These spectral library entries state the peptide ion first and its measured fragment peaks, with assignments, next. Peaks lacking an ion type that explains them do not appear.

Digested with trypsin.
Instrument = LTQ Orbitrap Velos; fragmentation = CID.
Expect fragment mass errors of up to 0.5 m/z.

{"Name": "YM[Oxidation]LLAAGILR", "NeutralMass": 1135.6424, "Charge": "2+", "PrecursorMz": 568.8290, "peaks": [[288.22,6,"y(2)"],[311.12,27,"b(2)"],[401.36,3,"y(3)"],[424.18,30,"b(3)"],[425.19,6,"b(3) iso1"],[458.38,22,"y(4)"],[459.37,5,"y(4) iso1"],[509.32,12,"a(4)"],[529.44,30,"y(5)"],[530.40,6,"y(5) iso1"],[537.14,39,"b(4)"],[538.23,5,"b(4) iso1"],[600.44,53,"y(6)"],[601.44,11,"y(6) iso1"],[608.29,11,"b(5)"],[609.41,3,"b(5) iso1"],[679.43,11,"b(6)"],[680.44,3,"b(6) iso1"],[713.56,46,"y(7)"],[714.55,15,"y(7) iso1"],[736.42,4,"b(7)"],[826.61,100,"y(8)"],[827.59,33,"y(8) iso1"],[849.56,6,"b(8)"],[850.59,3,"b(8) iso1"],[962.62,3,"b(9)"]]}
Match confidence: near certain, 99%

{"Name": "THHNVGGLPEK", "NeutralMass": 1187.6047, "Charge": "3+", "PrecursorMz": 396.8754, "peaks": [[239.10,2,"b(2)"],[259.23,13,"y(2)-NH3"],[272.46,10,"y(5)^2+"],[295.20,80,"b(5)^2+"],[300.88,4,"y(6)^2+"],[323.80,21,"b(6)^2+"],[350.32,5,"y(7)^2+"],[352.24,7,"b(7)^2+"],[355.24,3,"y(3)-H2O"],[363.33,11,"y(10)^3+"],[373.16,35,"y(3)"],[374.18,5,"y(3) iso1"],[376.29,13,"b(3)"],[377.17,4,"b(3) iso1"],[408.85,17,"b(8)^2+"],[457.38,3,"b(9)^2+"],[475.82,8,"y(9)^2+"],[486.37,3,"y(4)"],[490.28,14,"b(4)"],[491.25,3,"b(4) iso1"],[521.97,16,"b(10)^2+"],[543.34,18,"y(5)"],[600.39,100,"y(6)"],[601.41,23,"y(6) iso1"],[699.46,3,"y(7)"],[703.42,2,"b(7)"],[816.52,5,"b(8)"],[817.58,2,"b(8) iso1"]]}
Match confidence: near certain, 99%